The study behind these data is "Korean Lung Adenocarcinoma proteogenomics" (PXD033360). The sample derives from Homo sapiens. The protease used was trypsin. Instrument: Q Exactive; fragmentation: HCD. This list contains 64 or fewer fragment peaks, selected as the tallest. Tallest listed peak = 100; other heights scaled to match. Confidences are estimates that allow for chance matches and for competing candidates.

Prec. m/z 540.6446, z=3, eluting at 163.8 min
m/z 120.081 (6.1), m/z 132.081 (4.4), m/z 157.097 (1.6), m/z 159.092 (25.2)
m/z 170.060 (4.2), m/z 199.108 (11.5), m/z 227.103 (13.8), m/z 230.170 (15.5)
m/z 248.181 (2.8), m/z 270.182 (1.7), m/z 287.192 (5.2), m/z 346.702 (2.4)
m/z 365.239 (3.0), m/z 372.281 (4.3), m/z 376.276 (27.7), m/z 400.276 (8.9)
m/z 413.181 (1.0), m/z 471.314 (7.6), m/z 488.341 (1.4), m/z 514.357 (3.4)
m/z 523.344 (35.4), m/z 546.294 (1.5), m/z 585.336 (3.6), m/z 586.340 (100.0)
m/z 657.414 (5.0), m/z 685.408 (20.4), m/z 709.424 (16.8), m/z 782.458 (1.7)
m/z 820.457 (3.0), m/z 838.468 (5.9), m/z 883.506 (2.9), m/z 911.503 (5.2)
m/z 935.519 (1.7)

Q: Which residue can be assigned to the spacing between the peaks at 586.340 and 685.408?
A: The peaks are 99.068 apart, matching valine (V) with residue mass 99.068.

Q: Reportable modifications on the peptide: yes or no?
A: Yes. The peptide carries the following: a TMT 6/10/11-plex tag on the N-terminus and a TMT 6/10/11-plex tag on K10.

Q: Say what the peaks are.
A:
376.276  y1 +K(tmt)
523.344  y2 +F
709.424  y3 +W
838.468  y4 +E
935.519  y5 +P
287.192  b1 +(tmt)-G
400.276  b2 +I
471.314  b3 +A
586.340  b4 +D
685.408  b5 +V
782.458  b6 +P
911.503  b7 +E
346.702  y3-NH3 2+
820.457  y4-H2O
372.281  a2
657.414  a5
883.506  a7
199.108  internal-PE-CO
227.103  internal-PE
413.181  internal-PEW
120.081  imm. F
159.092  imm. W
230.170  cleaved tag

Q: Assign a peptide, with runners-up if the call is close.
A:
- (tmt)-GIADVPEWFK(tmt) [99%]

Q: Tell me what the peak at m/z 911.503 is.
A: The ion observed at m/z 911.503 is b7. It represents the first 7 residues (GIADVPE), charge 1+.

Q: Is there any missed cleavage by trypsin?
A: No missed sites.

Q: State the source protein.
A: Acetoacetyl-CoA synthetase (AACS, Q86V21), residues 86 to 95.

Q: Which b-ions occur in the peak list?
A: b1, b2, b3, b4, b5, b6 and b7.